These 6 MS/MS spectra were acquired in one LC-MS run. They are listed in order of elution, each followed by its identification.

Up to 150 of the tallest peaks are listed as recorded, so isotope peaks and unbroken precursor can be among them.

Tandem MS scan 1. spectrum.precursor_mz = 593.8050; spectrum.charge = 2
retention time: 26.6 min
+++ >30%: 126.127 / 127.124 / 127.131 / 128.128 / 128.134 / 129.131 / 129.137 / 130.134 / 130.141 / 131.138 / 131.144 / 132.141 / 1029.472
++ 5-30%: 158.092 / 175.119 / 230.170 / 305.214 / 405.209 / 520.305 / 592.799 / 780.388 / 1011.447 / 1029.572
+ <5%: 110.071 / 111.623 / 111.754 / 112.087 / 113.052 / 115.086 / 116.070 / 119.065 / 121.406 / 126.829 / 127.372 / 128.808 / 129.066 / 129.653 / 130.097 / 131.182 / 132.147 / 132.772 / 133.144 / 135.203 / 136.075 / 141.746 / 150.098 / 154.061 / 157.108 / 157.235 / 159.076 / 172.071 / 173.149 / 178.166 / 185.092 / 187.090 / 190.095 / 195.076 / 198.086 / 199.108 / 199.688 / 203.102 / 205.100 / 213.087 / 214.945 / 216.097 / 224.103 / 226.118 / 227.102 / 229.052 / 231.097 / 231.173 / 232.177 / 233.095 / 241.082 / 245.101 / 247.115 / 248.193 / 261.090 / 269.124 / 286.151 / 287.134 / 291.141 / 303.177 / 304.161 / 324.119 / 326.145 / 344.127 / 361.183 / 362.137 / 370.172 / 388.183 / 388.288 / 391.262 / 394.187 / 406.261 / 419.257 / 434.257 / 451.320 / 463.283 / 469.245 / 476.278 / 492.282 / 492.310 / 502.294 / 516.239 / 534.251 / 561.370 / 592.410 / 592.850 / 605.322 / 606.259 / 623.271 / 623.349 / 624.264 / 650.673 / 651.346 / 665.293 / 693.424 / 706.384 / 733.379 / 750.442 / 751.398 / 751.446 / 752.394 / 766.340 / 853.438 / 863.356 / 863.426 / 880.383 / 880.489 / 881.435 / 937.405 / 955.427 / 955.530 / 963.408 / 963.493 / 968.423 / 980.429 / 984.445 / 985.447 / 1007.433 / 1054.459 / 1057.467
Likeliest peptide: [+304.2071]-NTMETER isolated at M+2 (probable)
Modified residues: a TMTpro tag on the N-terminus | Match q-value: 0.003 | Protein's organism: Mus musculus | Observed mass: 1185.595 Da (M+2 peak)
Peak annotations: 112.087 = immonium R-NH3 | 126.127 = reporter ion | 127.124 = reporter ion | 127.131 = reporter ion | 128.128 = reporter ion | 128.134 = reporter ion | 129.131 = reporter ion | 129.137 = reporter ion | 130.134 = reporter ion | 130.141 = reporter ion | 131.138 = reporter ion | 131.144 = reporter ion | 132.141 = reporter ion | 132.147 = reporter ion | 133.144 = reporter ion | 157.108 = y1-H2O | 158.092 = y1-NH3 | 175.119 = y1 | 286.151 = y2-H2O | 287.134 = y2-NH3 | 304.161 = y2 | 305.214 = intact tag | 344.127 = internal TME-H2O | 362.137 = internal TME | 388.183 = y3-NH3 | 391.262 = a1 | 405.209 = y3 | 419.257 = b1 | 492.310 = a2 | 502.294 = b2-H2O | 516.239 = y4-H2O | 520.305 = b2 | 534.251 = y4 | 592.799 = precursor^2+ | 623.349 = a3 | 651.346 = b3 | 665.293 = y5 | 752.394 = a4 | 766.340 = y6 | 780.388 = b4 | 853.438 = a5 | 863.426 = b5-H2O | 881.435 = b5

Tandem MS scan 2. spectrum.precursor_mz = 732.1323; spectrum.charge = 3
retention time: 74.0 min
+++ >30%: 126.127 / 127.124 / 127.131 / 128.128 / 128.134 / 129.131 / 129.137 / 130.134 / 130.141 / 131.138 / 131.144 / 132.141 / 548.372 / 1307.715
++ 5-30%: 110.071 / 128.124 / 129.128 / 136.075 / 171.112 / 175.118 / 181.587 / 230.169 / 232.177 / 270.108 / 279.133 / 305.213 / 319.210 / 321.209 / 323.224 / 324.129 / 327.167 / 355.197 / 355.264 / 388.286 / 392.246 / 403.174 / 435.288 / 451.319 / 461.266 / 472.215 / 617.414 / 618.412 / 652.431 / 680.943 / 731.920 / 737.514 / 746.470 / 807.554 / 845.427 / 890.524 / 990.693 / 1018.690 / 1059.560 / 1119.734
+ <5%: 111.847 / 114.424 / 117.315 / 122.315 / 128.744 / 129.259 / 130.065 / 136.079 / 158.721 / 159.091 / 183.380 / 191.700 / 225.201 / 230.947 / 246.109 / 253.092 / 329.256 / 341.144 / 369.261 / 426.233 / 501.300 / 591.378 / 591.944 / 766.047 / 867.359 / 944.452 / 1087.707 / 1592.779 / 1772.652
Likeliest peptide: [+304.2071]-K[+304.2071]APLTLAGSPTPK[+304.2071] isolated at M+1 (confident)
Modified residues: a TMTpro tag on the N-terminus, a TMTpro tag on K1 and a TMTpro tag on K13 | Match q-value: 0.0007 | Protein's organism: Mus musculus | Observed mass: 2193.375 Da (M+1 peak)
Peak annotations: 126.127 = reporter ion | 127.124 = reporter ion | 127.131 = reporter ion | 128.124 = reporter ion | 128.128 = reporter ion | 128.134 = reporter ion | 129.128 = reporter ion | 129.131 = reporter ion | 129.137 = reporter ion | 130.134 = reporter ion | 130.141 = reporter ion | 131.138 = reporter ion | 131.144 = reporter ion | 132.141 = reporter ion | 305.213 = intact tag | 369.261 = b1^2+ | 451.319 = y1 | 548.372 = y2 | 652.431 = b7^2+ | 680.943 = b8^2+ | 737.514 = b1 | 746.470 = y4 | 890.524 = y6 | 990.693 = a4 | 1018.690 = b4 | 1119.734 = b5

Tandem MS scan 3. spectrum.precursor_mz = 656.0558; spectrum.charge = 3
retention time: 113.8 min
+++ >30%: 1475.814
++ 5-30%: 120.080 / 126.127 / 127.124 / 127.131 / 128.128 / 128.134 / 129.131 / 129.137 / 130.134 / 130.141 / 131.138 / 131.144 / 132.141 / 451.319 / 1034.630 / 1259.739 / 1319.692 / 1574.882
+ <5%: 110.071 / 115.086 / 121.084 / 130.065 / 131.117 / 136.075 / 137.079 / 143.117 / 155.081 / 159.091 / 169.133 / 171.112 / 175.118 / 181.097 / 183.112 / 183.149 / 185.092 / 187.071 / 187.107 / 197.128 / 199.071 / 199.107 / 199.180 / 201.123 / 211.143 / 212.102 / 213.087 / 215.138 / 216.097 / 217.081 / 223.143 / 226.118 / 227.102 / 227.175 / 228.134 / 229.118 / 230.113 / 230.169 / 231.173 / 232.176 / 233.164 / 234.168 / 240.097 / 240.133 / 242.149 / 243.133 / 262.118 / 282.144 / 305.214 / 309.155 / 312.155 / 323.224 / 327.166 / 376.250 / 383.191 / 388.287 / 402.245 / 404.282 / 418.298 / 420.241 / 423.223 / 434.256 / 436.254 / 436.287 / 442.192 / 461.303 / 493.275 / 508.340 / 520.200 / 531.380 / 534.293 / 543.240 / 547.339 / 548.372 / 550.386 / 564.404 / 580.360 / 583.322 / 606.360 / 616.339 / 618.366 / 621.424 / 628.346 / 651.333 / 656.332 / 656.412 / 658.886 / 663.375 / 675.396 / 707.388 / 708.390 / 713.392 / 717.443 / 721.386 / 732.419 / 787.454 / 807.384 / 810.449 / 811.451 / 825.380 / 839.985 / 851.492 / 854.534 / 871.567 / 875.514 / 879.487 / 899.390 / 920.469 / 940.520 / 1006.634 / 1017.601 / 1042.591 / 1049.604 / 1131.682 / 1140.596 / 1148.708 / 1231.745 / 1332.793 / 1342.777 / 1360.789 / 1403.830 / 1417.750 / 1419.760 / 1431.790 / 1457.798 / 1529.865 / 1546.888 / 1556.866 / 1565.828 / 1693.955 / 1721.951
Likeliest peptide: [+304.2071]-LRPLSYPQTDVFLI (probable)
Modified residues: a TMTpro tag on the N-terminus | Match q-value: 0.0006 | Observed mass: 1965.146 Da
Peak annotations: 120.080 = immonium F | 121.084 = immonium F iso1 | 126.127 = reporter ion | 127.124 = reporter ion | 127.131 = reporter ion | 128.128 = reporter ion | 128.134 = reporter ion | 129.131 = reporter ion | 129.137 = reporter ion | 130.134 = reporter ion | 130.141 = reporter ion | 131.138 = reporter ion | 131.144 = reporter ion | 132.141 = reporter ion | 136.075 = immonium Y | 137.079 = immonium Y iso1 | 183.112 = internal LS-H2O | 183.149 = internal PL-CO | 199.071 = internal TD-H2O | 201.123 = internal LS | 211.143 = internal PL | 212.102 = internal QT-H2O | 217.081 = internal TD | 226.118 = internal PQ | 227.175 = y2-H2O | 230.113 = internal QT | 305.214 = intact tag | 309.155 = internal PQT-H2O | 327.166 = internal PQT | 418.298 = b1 | 436.287 = b5^2+ | 442.192 = internal PQTD | 854.534 = b5-NH3 | 871.567 = b5 | 1006.634 = a6 | 1017.601 = b6-NH3 | 1034.630 = b6 | 1131.682 = b7 | 1231.745 = a8 | 1259.739 = b8 | 1332.793 = a9 | 1342.777 = b9-H2O | 1360.789 = b9 | 1457.798 = b10-H2O | 1475.814 = b10 | 1546.888 = a11 | 1556.866 = b11-H2O | 1574.882 = b11 | 1693.955 = a12 | 1721.951 = b12

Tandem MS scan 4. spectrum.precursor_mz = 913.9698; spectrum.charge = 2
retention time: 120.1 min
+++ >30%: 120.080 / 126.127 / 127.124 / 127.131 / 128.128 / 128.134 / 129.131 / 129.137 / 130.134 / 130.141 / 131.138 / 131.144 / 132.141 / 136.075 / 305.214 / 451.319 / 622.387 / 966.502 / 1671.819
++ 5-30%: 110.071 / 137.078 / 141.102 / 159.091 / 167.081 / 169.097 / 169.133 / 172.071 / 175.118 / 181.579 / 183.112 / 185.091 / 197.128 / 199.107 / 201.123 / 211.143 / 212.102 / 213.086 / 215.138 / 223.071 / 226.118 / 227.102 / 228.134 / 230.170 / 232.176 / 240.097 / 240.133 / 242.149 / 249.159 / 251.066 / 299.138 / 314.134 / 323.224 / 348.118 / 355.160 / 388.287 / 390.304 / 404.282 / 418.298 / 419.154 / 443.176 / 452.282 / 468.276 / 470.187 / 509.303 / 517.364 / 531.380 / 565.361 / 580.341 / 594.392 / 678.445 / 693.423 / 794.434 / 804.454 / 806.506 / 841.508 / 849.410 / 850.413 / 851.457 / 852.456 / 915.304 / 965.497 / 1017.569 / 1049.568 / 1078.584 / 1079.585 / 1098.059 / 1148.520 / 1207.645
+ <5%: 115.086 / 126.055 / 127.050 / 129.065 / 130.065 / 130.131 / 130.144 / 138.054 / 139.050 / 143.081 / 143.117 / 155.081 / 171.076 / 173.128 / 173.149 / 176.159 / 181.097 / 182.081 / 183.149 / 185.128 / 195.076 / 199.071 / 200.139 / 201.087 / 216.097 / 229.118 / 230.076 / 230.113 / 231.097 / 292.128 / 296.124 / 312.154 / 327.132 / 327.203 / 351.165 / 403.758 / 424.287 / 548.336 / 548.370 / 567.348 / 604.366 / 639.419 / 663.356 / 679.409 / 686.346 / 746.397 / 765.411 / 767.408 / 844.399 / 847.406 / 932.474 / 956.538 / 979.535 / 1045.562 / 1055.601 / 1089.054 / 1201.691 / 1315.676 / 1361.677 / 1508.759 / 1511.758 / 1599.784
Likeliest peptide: [+304.2071]-FGIGDGNLQYYLY (confident)
Modified residues: a TMTpro tag on the N-terminus | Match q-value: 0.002 | Observed mass: 1825.925 Da
Peak annotations: 120.080 = immonium F | 126.127 = reporter ion | 127.124 = reporter ion | 127.131 = reporter ion | 128.128 = reporter ion | 128.134 = reporter ion | 129.131 = reporter ion | 129.137 = reporter ion | 130.131 = reporter ion | 130.134 = reporter ion | 130.141 = reporter ion | 130.144 = reporter ion | 131.138 = reporter ion | 131.144 = reporter ion | 132.141 = reporter ion | 136.075 = immonium Y | 137.078 = immonium Y iso1 | 228.134 = internal GIG | 230.076 = internal GDG | 305.214 = intact tag | 424.287 = a1 | 452.282 = b1 | 509.303 = b2 | 594.392 = a3 | 622.387 = b3 | 679.409 = b4 | 794.434 = b5 | 851.457 = b6 | 965.497 = b7 | 1078.584 = b8 | 1079.585 = b8 iso1 | 1148.520 = y9

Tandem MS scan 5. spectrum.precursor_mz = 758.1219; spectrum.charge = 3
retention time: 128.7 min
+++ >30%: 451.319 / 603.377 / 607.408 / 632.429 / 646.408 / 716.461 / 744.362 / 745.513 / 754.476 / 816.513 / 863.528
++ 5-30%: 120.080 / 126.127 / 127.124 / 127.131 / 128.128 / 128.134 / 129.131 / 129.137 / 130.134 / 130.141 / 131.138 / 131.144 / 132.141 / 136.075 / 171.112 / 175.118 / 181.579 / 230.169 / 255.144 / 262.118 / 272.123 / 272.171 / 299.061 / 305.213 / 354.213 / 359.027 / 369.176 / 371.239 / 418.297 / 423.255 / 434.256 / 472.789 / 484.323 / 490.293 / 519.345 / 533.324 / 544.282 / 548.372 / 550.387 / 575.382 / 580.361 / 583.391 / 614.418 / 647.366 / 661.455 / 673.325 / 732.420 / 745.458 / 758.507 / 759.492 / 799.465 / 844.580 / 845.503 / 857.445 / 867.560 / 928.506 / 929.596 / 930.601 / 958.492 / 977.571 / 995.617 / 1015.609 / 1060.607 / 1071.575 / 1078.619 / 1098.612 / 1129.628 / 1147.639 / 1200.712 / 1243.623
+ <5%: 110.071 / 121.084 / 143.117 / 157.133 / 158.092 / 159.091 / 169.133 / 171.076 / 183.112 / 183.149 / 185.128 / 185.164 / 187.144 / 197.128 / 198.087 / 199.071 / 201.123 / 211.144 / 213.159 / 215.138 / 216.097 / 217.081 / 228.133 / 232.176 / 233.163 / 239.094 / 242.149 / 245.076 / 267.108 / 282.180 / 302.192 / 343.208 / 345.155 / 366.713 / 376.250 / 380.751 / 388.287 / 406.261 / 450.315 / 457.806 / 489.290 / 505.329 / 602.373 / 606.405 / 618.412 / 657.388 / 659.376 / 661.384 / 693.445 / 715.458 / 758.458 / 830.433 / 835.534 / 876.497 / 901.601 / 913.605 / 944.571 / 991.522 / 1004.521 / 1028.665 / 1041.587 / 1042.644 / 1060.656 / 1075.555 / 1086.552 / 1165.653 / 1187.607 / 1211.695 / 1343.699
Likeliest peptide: [+304.2071]-TLLLVSELGLESEVLPVR isolated at M+1 (probable)
Modified residues: a TMTpro tag on the N-terminus | Observed mass: 2271.344 Da (M+1 peak)
Peak annotations: 126.127 = reporter ion | 127.124 = reporter ion | 127.131 = reporter ion | 128.128 = reporter ion | 128.134 = reporter ion | 129.131 = reporter ion | 129.137 = reporter ion | 130.134 = reporter ion | 130.141 = reporter ion | 131.138 = reporter ion | 131.144 = reporter ion | 132.141 = reporter ion | 158.092 = y1-NH3 | 175.118 = y1 | 305.213 = intact tag | 354.213 = y3-NH3 | 371.239 = y3 | 406.261 = b1 | 484.323 = y4 | 519.345 = b2 | 583.391 = y5 | 614.418 = b3-H2O | 632.429 = b3 | 745.513 = b4 | 799.465 = y7 | 844.580 = b5 | 913.605 = b6-H2O | 928.506 = y8 | 1041.587 = y9 | 1042.644 = b7-H2O | 1060.656 = b7 | 1098.612 = y10 | 1211.695 = y11

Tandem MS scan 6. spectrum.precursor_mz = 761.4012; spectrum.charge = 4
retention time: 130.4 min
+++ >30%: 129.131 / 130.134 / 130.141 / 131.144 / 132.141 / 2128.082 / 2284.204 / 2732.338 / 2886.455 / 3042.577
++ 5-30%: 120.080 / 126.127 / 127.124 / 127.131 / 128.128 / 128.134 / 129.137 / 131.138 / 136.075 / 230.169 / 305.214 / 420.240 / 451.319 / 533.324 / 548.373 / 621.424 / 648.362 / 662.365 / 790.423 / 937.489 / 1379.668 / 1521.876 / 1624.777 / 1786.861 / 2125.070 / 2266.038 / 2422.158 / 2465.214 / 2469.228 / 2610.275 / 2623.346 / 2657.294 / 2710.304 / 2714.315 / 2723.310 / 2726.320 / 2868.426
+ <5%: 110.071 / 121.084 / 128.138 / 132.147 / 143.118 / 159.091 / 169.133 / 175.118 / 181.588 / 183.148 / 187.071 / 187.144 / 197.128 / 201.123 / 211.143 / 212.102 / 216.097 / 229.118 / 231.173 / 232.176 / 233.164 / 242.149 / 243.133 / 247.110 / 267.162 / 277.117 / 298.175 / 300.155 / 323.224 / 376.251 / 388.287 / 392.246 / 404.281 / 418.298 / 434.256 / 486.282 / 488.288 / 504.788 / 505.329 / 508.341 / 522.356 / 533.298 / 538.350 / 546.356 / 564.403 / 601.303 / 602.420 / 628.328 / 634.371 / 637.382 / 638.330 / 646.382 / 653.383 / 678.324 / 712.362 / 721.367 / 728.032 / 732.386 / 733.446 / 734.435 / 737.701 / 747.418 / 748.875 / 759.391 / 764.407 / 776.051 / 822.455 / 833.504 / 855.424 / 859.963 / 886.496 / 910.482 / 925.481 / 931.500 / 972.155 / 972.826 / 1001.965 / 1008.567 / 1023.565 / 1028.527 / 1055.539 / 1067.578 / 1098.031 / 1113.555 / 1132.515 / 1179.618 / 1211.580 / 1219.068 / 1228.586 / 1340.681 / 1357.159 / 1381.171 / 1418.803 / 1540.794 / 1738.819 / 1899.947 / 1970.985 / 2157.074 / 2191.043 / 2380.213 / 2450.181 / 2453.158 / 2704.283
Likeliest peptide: [+304.2071]-DIEQFIEFFENPAFRPDGLK[+304.2071] plus a sodium ion in place of a proton (+21.982 Da), site not determined (probable)
Protein's organism: Mus musculus | Observed mass: 3041.576 Da
Peak annotations: 120.080 = immonium F | 121.084 = immonium F iso1 | 126.127 = reporter ion | 127.124 = reporter ion | 127.131 = reporter ion | 128.128 = reporter ion | 128.134 = reporter ion | 128.138 = reporter ion | 129.131 = reporter ion | 129.137 = reporter ion | 130.134 = reporter ion | 130.141 = reporter ion | 131.138 = reporter ion | 131.144 = reporter ion | 132.141 = reporter ion | 132.147 = reporter ion | 305.214 = intact tag | 392.246 = a1 | 420.240 = b1 | 451.319 = y1 | 505.329 = a2 | 533.324 = b2 | 564.403 = y2 | 621.424 = y3 | 634.371 = a3 | 662.365 = b3 | 790.423 = b4 | 833.504 = y5 | 937.489 = b5 | 1211.580 = b17^2+ | 1418.803 = y10 | 1624.777 = b10 | 1738.819 = b11 | 2422.158 = b17 | 2623.346 = y19 | 3042.577 = precursor

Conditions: Species: Mus musculus. Experimental condition: material: chondrocytes; extract: total protein (unenriched); fraction: 11. Proteins were proteolysed with trypsin. Acquired on Orbitrap Fusion Lumos.